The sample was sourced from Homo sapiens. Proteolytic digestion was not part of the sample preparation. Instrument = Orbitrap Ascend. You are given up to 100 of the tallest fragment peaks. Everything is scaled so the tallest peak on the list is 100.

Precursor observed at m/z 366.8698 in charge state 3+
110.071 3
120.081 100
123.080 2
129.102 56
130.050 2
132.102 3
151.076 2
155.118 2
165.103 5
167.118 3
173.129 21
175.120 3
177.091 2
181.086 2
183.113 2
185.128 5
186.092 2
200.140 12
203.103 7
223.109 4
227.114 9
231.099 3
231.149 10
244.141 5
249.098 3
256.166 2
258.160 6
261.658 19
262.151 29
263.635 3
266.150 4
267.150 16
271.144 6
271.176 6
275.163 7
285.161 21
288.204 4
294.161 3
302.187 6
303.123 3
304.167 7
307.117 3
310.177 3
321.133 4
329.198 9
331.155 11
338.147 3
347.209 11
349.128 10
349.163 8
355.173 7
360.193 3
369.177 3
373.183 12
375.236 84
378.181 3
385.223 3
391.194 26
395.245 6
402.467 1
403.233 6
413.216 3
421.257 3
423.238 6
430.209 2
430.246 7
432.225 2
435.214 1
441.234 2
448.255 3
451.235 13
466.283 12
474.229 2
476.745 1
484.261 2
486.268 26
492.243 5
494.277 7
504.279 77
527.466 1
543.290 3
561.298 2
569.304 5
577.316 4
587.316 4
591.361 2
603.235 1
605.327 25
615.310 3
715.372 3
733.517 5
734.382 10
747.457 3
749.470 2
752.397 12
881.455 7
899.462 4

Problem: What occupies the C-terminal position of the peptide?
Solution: L/I, leucine or isoleucine.

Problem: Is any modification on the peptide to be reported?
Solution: Nope.

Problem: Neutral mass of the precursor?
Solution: Computed: 1097.588 Da. Method: (m/z − 1.00728) × 3.

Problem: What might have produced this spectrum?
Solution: AKFFTESRL - firm

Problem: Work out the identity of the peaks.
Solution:
120.08: immonium F
132.10: y1+
165.10: b3-H2O++
183.11: b2-NH3+
200.14: b2+
203.10: int TE-CO
231.10: int TE
244.14: int SR
271.18: y2-NH3+
288.20: y2+
294.16: y5-H2O++
329.20: b3-H2O+
347.21: b3+
355.17: int ESR-H2O
373.18: int ESR
375.24: y3+
423.24: int KFF
441.23: y7-H2O++
466.28: a4+
474.23: int TESR
486.27: y4-H2O+
494.28: b4+
504.28: y4+
577.32: b5-H2O+
587.32: y5-H2O+
605.33: y5+
734.38: y6-H2O+
752.40: y6+
881.46: y7-H2O+
899.46: y7+

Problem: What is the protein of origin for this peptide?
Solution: Staphylococcal nuclease domain-containing protein 1 (SND1, Q7KZF4), residues 248 to 256.

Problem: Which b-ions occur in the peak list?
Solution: b2, b3 and b4.

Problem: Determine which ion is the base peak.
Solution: m/z 120.081, ion immonium F, the immonium ion of phenylalanine.

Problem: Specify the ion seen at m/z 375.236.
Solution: Identity of m/z 375.236: y3+ - the last 3 residues (SRL), charge 1+.